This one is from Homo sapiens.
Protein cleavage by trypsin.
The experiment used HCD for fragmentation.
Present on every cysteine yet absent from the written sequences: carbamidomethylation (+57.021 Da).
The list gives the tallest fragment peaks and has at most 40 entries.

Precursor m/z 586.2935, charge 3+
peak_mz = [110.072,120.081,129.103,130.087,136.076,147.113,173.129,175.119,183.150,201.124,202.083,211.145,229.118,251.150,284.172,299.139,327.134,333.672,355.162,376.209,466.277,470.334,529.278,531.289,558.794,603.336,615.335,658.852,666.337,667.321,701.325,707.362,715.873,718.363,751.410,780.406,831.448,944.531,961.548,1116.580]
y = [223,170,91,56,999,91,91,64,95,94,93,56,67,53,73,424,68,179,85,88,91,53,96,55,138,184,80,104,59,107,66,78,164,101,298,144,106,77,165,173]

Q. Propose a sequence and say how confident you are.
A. YYNSIGDIIDHYRK
Certainty: 99%

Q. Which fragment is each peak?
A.
| m/z | ion |
|---|---|
| 136.076 | Y immonium |
| 299.139 | a_2 |
| 110.072 | H immonium |
| 603.336 | y_4 |
| 1116.580 | y_9 |
| 715.873 | y_12++ |
| 558.794 | y_9++ |
| 831.448 | y_6 |
| 658.852 | y_11++ |
| 718.363 | y_5 |
| 201.124 | int. SI |
| 202.083 | int. NS |
| 173.129 | int. SI-CO |
| 466.277 | y_3 |
| 129.103 | y_1-H2O |
| 147.113 | y_1 |
| 615.335 | y_10++ |
| 707.362 | y_12-NH3++ |
| 944.531 | y_7 |
| 327.134 | b_2 |
| 229.118 | int. DI |
| 130.087 | y_1-NH3 |

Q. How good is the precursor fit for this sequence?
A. A theoretical m/z of 586.2933 puts the error at +0.4 ppm.